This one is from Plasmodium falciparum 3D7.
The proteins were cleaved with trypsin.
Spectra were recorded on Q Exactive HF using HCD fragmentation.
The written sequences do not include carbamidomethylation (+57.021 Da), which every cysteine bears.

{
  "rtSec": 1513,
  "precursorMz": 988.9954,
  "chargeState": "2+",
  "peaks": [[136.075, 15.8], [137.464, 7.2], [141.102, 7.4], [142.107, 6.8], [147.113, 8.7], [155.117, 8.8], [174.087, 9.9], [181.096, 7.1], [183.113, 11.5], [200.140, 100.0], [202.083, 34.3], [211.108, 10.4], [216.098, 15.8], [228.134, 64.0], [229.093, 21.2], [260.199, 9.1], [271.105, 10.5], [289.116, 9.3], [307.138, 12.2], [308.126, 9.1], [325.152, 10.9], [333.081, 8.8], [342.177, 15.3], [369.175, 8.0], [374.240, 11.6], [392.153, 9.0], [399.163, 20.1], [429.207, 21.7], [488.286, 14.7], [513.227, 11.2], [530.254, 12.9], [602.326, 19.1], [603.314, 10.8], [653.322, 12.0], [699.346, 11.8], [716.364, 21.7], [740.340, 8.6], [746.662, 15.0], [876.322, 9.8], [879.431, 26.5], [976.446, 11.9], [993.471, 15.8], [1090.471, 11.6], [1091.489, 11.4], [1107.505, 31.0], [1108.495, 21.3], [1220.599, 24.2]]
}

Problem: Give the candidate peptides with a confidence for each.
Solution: {"NINSSQIINNYNNNNIK": "99%"}

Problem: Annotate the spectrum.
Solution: 200.14 a2+, 228.13 b2+, 202.08 int. NS, 1107.51 y9+, 879.43 y7+, 1220.60 y10+, 429.21 b4+, 716.36 y6+, 229.09 int. NN, 602.33 y5+, 216.10 int. SQ, 993.47 y8+, 136.08 imm Y, 342.18 b3+, 488.29 y4+, 976.45 y8-NH3+, 699.35 y6-NH3+, 374.24 y3+, 325.15 b3-NH3+, 271.11 int. NSS-H2O, 211.11 b2-NH3+, 174.09 int. NS-CO, 289.12 int. NSS, 260.20 y2+, 392.15 int. NNY, 147.11 y1+

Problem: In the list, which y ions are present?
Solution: y1, y2, y3, y4, y5, y6, y7, y8, y9 and y10.

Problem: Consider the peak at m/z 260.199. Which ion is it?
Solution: The m/z 260.199 peak is y2+, meaning the last 2 residues (IK), charge 1+.